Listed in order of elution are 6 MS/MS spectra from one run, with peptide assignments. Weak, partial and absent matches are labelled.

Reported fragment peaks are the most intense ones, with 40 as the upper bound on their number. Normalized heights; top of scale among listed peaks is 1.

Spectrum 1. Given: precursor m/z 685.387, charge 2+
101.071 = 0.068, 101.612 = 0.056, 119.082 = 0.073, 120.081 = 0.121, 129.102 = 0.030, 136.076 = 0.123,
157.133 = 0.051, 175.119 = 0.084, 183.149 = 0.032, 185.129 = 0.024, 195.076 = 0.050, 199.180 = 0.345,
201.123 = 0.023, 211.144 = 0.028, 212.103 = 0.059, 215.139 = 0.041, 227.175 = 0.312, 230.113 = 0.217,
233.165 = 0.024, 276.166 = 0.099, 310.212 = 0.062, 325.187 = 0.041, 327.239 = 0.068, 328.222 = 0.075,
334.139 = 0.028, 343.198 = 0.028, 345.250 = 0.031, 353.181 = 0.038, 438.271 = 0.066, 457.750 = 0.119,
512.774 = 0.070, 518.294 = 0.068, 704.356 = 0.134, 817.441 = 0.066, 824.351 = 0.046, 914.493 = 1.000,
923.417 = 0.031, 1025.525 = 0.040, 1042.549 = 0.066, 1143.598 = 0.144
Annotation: 175.12 y(1) | 518.29 y(4) | 704.36 y(6) | 817.44 y(7) | 914.49 y(8) | 457.75 y(8)^2 | 1042.55 y(9) | 1143.60 y(10) | 227.18 b(2) | 328.22 b(3) | 1025.53 y(9)-NH3 | 512.77 y(9)-H2O^2 | 310.21 b(3)-H2O | 438.27 b(4)-H2O | 199.18 a(2) | 183.15 PL-CO internal | 211.14 PL internal | 212.10 TQ-H2O internal | 215.14 LT internal | 230.11 TQ internal | 325.19 LTQ-H2O internal | 343.20 LTQ internal | 101.07 imm. Q
Sequences that fit:
1. LLTQPLGELE[Methyl]SR	medium, 70%
2. LLTQPLGELESR[Methyl]	very low, 10%
3. other	very low, 20%
The site of the modification is ambiguous.
Measured neutral mass: 1368.759 Da

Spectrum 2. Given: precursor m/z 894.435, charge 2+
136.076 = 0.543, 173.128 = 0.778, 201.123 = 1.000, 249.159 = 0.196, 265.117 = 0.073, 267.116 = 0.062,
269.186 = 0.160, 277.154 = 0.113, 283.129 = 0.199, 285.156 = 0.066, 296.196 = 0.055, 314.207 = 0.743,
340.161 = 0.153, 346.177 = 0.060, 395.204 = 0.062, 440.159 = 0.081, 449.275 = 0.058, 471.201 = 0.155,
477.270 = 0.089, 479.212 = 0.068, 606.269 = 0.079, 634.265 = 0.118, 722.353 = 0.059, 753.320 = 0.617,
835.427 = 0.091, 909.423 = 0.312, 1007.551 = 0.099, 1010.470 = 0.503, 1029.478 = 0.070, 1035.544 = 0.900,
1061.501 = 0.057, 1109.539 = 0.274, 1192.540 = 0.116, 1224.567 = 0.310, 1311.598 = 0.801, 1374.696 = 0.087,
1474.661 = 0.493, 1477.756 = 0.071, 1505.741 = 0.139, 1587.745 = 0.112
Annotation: 283.13 y(2) | 1109.54 y(10) | 1224.57 y(11) | 1311.60 y(12) | 1474.66 y(13) | 1587.75 y(14) | 201.12 b(2) | 314.21 b(3) | 477.27 b(4) | 1374.70 b(13) | 1505.74 b(14) | 265.12 y(2)-H2O | 296.20 b(3)-H2O | 173.13 a(2) | 449.28 a(4) | 249.16 LY-CO internal | 277.15 LY internal | 479.21 LYSD internal | 136.08 imm. Y
Sequences that fit:
1. SLLYSDITRPGGNMYT	fairly high, 90%
Calculated mass: 1786.8560 Da; Measured neutral mass: 1786.855 Da; Order not fixed by the main ion series: S1-L2, I7-N13, Y15-T16

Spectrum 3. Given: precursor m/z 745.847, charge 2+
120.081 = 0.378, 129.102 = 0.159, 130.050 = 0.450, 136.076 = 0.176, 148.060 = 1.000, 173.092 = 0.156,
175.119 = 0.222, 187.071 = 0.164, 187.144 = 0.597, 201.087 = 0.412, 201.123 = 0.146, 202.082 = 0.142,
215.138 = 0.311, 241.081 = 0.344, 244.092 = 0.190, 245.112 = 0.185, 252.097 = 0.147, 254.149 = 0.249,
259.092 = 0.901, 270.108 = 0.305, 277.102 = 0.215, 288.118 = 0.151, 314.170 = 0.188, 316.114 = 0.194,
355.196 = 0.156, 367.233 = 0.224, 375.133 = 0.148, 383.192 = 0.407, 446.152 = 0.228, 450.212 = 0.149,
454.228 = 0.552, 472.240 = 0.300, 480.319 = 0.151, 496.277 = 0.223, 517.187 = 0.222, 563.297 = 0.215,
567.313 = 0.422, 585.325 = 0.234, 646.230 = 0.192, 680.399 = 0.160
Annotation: 148.06 y(1) | 277.10 y(2) | 201.09 b(2) | 288.12 b(3) | 472.24 b(5) | 585.33 b(6) | 130.05 y(1)-H2O | 259.09 y(2)-H2O | 270.11 b(3)-H2O | 383.19 b(4)-H2O | 454.23 b(5)-H2O | 567.31 b(6)-H2O | 680.40 b(7)-H2O | 173.09 a(2) | 187.07 DA internal | 201.12 SI internal | 202.08 SN internal | 244.09 NE internal | 316.11 EDA internal | 446.15 SNED internal
Sequences that fit:
1. EASIALLSNEDAEE	fairly high, 90%
Calculated mass: 1489.6784 Da; Measured neutral mass: 1489.679 Da; Order not fixed by the main ion series: E1-A2, I4-A5, L7-A12

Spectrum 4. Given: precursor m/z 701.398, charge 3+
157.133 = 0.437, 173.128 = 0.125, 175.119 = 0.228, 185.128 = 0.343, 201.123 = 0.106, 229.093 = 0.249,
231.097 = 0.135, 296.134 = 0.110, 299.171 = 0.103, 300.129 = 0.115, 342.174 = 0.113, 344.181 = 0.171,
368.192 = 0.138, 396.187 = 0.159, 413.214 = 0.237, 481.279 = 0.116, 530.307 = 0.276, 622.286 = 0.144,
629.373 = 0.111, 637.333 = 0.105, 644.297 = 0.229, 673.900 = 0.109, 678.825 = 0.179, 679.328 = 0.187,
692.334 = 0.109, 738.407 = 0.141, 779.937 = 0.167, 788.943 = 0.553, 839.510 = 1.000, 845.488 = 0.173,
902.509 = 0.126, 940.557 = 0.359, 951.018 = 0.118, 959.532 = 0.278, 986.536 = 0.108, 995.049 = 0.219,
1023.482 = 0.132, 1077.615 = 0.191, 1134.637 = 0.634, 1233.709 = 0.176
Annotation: 175.12 y(1) | 530.31 y(4) | 629.37 y(5) | 839.51 y(7) | 940.56 y(8) | 1077.62 y(9) | 1134.64 y(10) | 1233.71 y(11) | 673.90 y(12)^2 | 788.94 y(14)^2 | 845.49 y(15)^2 | 902.51 y(16)^2 | 959.53 y(17)^2 | 995.05 y(18)^2 | 185.13 b(2) | 299.17 b(3) | 413.21 b(4) | 779.94 y(14)-H2O^2 | 951.02 y(17)-NH3^2 | 986.54 y(18)-NH3^2 | 396.19 b(4)-NH3 | 157.13 a(2) | 173.13 IS-CO internal | 201.12 IS internal | 229.09 NN internal | 231.10 SE[Methyl] internal | 296.13 GHT internal | 300.13 ANN internal | 342.17 NNI internal | 344.18 ISE[Methyl] internal
Sequences that fit:
1. IANNISE[Methyl]LVGHTPLVQLNR	fairly high, 85%
2. other	very low, 15%
Calculated mass: 2101.1644 Da; Measured neutral mass: 2101.172 Da; Order not fixed by the main ion series: S6-E7, P13-L14, Q16-N18

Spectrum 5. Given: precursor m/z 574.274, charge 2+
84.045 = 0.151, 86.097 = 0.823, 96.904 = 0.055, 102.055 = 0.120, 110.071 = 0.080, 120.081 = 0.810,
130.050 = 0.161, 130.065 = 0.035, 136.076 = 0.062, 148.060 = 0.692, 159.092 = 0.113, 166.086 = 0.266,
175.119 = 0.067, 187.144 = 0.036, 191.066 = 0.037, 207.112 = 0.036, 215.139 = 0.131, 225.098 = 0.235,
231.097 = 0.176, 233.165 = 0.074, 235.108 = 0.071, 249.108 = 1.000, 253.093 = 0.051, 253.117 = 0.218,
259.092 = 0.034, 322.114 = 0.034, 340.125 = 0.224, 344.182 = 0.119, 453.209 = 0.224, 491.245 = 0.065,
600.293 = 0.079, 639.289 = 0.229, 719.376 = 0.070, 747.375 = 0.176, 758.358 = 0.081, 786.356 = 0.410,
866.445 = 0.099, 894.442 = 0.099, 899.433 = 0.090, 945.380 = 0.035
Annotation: 148.06 y(1) | 249.11 y(2) | 225.10 b(2) | 340.13 b(3) | 453.21 b(4) | 639.29 b(5) | 786.36 b(6) | 899.43 b(7) | 130.05 y(1)-H2O | 231.10 y(2)-H2O | 344.18 y(3)-H2O | 491.25 y(4)-H2O | 322.11 b(3)-H2O | 758.36 a(6) | 187.14 LT-CO internal | 215.14 LT internal | 253.09 HD internal | 84.05 imm. E-H2O | 86.10 imm. L/I | 102.06 imm. E | 110.07 imm. H | 120.08 imm. F | 159.09 imm. W
Sequences that fit:
1. SHDLWFLTE	fairly high, 95%
Calculated mass: 1146.5346 Da; Measured neutral mass: 1146.533 Da; Order not fixed by the main ion series: S1-H2

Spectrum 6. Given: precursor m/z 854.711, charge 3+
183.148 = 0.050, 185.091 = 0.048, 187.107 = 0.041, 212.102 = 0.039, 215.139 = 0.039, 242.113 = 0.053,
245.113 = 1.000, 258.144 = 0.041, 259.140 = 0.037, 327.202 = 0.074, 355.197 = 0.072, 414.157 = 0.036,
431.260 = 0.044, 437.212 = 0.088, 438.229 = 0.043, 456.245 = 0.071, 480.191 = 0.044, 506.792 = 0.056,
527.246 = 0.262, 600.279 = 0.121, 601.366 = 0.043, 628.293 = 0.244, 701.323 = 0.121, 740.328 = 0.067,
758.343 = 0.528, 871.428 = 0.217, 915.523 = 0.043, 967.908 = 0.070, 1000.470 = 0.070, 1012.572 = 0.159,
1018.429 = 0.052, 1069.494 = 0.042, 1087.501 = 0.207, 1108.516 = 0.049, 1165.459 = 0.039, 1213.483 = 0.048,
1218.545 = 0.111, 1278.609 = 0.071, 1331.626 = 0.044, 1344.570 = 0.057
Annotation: 437.21 y(3) | 600.28 y(4) | 701.32 y(5) | 758.34 y(6) | 871.43 y(7) | 1000.47 y(8) | 1087.50 y(9) | 1218.55 y(10) | 1331.63 y(11) | 967.91 y(17)^2 | 1018.43 y(18)^2 | 414.16 b(5) | 527.25 b(6) | 628.29 b(7) | 1344.57 b(14) | 740.33 y(6)-H2O | 1069.49 y(9)-H2O | 1213.48 b(13)-H2O | 242.11 a(3) | 185.09 PS internal | 215.14 IT internal | 258.14 SGI internal | 355.20 PSGI internal | 456.25 PSGIT internal
Sequences that fit:
1. GDPSGITPGDC[Carbamidomethyl]SSLMSEIGTYFDR	high, 99%
Calculated mass: 2561.1050 Da; Measured neutral mass: 2561.111 Da; Order not fixed by the main ion series: G1-G5, P8-S13, F22-R24

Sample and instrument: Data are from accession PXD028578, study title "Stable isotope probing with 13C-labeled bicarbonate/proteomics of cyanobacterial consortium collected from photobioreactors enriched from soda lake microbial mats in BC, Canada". The sample was prepared from Phormidium sp. OSCR. Recorded for this sample: material: cell pellet; treatment: 13C-bicarbonate (2% 13C); setting: stirred photobioreactor, 16:8 h light:dark. Cleavage enzyme: trypsin. Setup: Q Exactive, HCD.